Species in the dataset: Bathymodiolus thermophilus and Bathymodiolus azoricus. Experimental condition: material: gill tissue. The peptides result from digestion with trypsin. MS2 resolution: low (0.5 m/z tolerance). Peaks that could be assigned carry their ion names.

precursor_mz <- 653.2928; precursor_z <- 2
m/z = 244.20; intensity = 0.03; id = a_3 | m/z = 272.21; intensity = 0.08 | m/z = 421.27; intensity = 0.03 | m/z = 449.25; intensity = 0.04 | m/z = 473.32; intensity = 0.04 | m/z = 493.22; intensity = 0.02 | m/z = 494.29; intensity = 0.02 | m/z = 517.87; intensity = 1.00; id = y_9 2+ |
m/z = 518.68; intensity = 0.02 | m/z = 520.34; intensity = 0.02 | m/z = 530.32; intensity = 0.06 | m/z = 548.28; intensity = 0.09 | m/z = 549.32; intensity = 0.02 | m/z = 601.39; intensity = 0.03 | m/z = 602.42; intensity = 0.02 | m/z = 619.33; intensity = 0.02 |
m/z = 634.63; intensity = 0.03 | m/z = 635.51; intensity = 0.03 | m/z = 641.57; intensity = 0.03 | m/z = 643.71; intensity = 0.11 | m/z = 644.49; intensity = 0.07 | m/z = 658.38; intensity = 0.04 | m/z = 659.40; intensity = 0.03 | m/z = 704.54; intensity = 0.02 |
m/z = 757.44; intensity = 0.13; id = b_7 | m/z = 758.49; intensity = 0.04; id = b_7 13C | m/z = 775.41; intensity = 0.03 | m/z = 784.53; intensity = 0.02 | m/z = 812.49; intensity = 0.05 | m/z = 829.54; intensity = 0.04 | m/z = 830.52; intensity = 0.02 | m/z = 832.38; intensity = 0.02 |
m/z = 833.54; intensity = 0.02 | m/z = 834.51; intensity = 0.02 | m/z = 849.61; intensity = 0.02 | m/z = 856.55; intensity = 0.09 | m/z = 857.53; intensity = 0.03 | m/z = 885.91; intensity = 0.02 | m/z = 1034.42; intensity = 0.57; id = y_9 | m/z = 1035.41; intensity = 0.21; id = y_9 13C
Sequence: DGVPDSWMEAAK
Confidence: about even, 60%
Observed mass: 1304.571 Da